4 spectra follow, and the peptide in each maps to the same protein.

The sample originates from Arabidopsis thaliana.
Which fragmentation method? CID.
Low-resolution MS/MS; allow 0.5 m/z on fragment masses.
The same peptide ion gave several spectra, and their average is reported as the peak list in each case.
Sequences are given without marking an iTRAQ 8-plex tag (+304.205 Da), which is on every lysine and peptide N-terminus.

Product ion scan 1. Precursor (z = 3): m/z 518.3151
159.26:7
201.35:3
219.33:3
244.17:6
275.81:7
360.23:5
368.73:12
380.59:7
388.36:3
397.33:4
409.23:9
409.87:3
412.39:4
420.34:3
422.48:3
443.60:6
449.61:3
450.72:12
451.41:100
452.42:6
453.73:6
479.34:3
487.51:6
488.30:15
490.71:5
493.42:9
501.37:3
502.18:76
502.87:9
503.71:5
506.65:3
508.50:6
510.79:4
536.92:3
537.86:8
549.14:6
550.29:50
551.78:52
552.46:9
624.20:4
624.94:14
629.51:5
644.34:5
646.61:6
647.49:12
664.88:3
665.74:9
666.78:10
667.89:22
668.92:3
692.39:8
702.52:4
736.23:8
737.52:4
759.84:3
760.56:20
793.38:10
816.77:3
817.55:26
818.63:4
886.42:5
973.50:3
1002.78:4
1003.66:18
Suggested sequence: DGGILGWVK
Match confidence: 0.99
Other possibilities: nothing close
Fragment ions: 451.41 y1, 550.29 y2, 275.81 y2^2+, 368.73 y3^2+, 397.33 y4^2+, 420.34 b1, 647.49 b4, 760.56 b5, 817.55 b6, 409.23 b6^2+, 1003.66 b7, 502.18 b7^2+, 551.78 b8^2+, 493.42 b7-H2O^2+, 159.26 imm(W), 452.42 y1 iso1, 818.63 b6 iso1

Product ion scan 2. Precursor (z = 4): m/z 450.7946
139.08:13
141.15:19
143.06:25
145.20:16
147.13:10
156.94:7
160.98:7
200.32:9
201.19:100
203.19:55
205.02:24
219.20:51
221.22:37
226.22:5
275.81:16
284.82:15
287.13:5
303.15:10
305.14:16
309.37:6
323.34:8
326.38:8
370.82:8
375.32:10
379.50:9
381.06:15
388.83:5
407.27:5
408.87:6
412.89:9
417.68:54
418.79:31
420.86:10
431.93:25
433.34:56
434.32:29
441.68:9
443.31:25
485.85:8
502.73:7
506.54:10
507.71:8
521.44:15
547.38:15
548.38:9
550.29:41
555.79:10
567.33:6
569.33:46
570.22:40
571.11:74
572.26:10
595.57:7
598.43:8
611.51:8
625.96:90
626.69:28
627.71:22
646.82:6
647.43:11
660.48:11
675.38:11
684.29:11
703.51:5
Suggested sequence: EILVQHLLVK
Match confidence: 0.99
Other possibilities: nothing close
Fragment ions: 226.22 y1^2+, 550.29 y2, 388.83 y4^2+, 521.44 y6^2+, 571.11 y7^2+, 684.29 y9^2+, 547.38 b2, 660.48 b3, 569.33 b7^2+, 625.96 b8^2+, 433.34 y1-H2O

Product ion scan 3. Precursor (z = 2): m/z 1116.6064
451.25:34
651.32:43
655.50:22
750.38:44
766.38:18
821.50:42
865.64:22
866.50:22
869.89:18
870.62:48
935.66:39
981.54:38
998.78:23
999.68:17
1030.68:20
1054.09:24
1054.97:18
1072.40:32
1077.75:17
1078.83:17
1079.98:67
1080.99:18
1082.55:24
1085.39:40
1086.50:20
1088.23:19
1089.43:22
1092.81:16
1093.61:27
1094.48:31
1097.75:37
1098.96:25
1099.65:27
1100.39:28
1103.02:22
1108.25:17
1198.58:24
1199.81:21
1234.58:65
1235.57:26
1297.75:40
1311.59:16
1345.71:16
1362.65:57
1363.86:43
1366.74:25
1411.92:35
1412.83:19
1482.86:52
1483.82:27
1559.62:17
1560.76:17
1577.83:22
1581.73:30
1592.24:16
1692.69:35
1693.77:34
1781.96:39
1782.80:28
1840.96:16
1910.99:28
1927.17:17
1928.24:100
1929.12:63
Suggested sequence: SMQVANWLQSQGFK
Match confidence: 0.99
Other possibilities: nothing close
Fragment ions: 451.25 y1, 655.50 y3, 870.62 y5, 998.78 y6, 1297.75 y8, 1411.92 y9, 1482.86 y10, 1581.73 y11, 1840.96 y13, 651.32 b3, 750.38 b4, 821.50 b5, 935.66 b6, 1234.58 b8, 1362.65 b9, 1577.83 b11, 1781.96 b13, 766.38 y4-NH3, 1345.71 b9-NH3, 1093.61 y7-H2O or a7, 999.68 y6 iso1, 1235.57 b8 iso1, 1412.83 y9 iso1, 1483.82 y10 iso1, 1782.80 b13 iso1

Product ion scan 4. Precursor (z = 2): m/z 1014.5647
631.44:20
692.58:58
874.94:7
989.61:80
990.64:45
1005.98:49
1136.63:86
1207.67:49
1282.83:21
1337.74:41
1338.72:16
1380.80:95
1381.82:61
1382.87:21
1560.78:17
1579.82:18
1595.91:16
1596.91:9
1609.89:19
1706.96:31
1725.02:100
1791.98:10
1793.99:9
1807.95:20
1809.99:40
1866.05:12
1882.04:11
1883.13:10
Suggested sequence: NNDVELFAELQK
Match confidence: 0.98
Other possibilities: nothing close
Fragment ions: 692.58 y3, 1380.80 y9, 1609.89 y11, 989.61 b6, 1136.63 b7, 1207.67 b8, 631.44 b3-NH3, 1560.78 b11-NH3, 1005.98 parent-H2O^2+, 990.64 b6 iso1, 1381.82 y9 iso1

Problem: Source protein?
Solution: Rhodanese-like/PpiC domain-containing protein 12, chloroplastic (At5g19370, Q93WI0).

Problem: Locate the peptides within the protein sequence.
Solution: EILVQHLLVK (95-104), NNDVELFAELQK (105-116), DGGILGWVK (139-147), SMQVANWLQSQGFK (263-276).

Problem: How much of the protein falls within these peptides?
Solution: The protein has 299 residues and they cover 45 of them (15%).